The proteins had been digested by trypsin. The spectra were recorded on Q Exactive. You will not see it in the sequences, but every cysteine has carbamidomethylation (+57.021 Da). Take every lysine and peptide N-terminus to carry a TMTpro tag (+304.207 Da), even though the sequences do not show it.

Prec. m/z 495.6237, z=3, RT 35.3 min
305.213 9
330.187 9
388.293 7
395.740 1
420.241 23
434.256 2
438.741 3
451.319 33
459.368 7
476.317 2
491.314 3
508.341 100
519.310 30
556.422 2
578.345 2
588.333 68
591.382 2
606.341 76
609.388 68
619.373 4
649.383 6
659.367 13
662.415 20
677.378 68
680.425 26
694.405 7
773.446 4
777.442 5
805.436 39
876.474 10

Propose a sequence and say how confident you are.
#1 DVSAQATGK (confidence 0.99)

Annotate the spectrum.
508.341: y2, 606.341: b3, 677.378: b4, 588.333: b3-H2O, 609.388: y3, 805.436: b5, 451.319: y1, 519.310: b2, 680.425: y4, 420.241: b1, 662.415: y4-H2O, 659.367: b4-H2O, 876.474: b6, 305.213: cleaved tag, 649.383: a4, 777.442: a5, 491.314: a2, 578.345: a3, 591.382: y3-H2O, 395.740: y5-H2O^2